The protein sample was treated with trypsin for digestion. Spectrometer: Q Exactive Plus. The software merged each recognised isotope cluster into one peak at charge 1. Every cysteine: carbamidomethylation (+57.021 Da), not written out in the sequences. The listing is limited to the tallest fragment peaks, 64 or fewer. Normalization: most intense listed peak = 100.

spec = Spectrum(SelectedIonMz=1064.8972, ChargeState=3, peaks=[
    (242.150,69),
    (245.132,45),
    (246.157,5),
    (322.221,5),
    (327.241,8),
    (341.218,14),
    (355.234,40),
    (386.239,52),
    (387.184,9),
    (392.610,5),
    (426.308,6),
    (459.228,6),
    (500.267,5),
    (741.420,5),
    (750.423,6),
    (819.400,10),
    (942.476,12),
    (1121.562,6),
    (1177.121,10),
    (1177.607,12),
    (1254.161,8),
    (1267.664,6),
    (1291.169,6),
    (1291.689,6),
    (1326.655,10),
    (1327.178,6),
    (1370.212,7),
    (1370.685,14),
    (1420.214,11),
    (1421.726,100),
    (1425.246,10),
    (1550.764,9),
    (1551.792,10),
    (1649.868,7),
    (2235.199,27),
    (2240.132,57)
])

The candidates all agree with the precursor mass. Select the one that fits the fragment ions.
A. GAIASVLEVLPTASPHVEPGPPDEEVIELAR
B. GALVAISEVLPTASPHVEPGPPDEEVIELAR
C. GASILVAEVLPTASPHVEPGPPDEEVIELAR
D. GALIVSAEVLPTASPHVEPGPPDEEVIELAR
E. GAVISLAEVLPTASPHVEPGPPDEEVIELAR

D

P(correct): 0.99
Peaks accounted for: 242.150 b3, 246.157 y2, 327.241 a4, 355.234 b4, 741.420 b8, 942.476 y17(2+), 1177.121 y22(2+), 1267.664 y11, 1291.169 y24(2+), 1326.655 y25(2+), 1370.212 y26(2+), 1421.726 y13, 1550.764 y14, 1649.868 y15, 2235.199 b23, 2240.132 y21